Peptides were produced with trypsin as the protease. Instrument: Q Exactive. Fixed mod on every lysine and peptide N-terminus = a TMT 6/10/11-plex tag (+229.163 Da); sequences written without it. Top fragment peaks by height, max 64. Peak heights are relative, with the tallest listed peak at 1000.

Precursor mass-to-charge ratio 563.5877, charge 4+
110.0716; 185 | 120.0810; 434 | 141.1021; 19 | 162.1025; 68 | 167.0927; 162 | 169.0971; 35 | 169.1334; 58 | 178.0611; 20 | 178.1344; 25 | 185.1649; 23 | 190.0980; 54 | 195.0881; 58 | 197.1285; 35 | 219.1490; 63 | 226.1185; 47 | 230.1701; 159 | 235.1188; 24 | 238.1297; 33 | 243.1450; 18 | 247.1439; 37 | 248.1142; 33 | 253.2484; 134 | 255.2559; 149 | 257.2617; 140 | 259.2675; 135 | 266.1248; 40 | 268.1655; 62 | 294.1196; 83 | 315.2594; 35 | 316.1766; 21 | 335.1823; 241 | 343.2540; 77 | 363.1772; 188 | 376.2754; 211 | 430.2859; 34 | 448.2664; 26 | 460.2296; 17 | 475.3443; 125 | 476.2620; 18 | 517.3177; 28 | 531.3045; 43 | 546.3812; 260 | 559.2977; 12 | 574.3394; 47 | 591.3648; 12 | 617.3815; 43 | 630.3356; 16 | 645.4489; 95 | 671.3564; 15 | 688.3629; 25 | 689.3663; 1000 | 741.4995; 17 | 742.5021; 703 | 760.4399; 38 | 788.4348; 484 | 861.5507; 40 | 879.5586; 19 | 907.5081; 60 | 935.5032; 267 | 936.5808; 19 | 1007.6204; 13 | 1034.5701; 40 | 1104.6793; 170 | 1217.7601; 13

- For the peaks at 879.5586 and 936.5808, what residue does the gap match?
  Taking the difference yields 57.0222, in agreement with glycine (G), residue mass 57.0215.

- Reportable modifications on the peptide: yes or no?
  Negative.

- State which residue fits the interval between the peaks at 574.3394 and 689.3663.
  Subtraction gives 115.0269, which matches the residue mass of aspartate (D) (115.0269).

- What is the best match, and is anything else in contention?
  LSSGDVFVIPAGHPVAVK
Conf.: 99%

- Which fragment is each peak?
  y1 +K at 376.2754; y2 +V at 475.3443; y3 +A at 546.3812; y4 +V at 645.4489; y5 +P at 742.5021; y6 +H at 879.5586; y7 +G at 936.5808; y8 +A at 1007.6204; y9 +P at 1104.6793; y10 +I at 1217.7601; b1 +L at 343.2540; b2 +S at 430.2859; b3 +S at 517.3177; b4 +G at 574.3394; b5 +D at 689.3663; b6 +V at 788.4348; b7 +F at 935.5032; b8 +V at 1034.5701; b5-H2O at 671.3564; a1 at 315.2594; a6 at 760.4399; a7 at 907.5081; internal PA-CO at 141.1021; internal GH-CO at 167.0927; internal PA at 169.0971; internal PV-CO at 169.1334; internal GH at 195.0881; internal PV at 197.1285; internal VF-CO at 219.1490; internal PAG at 226.1185; internal HP at 235.1188; internal VF at 247.1439; internal AGH at 266.1248; internal PVA at 268.1655; internal PAGH at 363.1772; internal PAGHP at 460.2296; internal PAGHPV at 559.2977; Imm-H at 110.0716; Imm-F at 120.0810; whole tag at 230.1701

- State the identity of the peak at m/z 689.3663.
  Peak m/z 689.3663 -> b5: the first 5 residues (LSSGD), charge 1+.

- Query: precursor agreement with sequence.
  The theoretical m/z is 563.5858, which gives an error of +3.3 ppm.

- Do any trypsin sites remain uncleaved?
  The peptide contains none.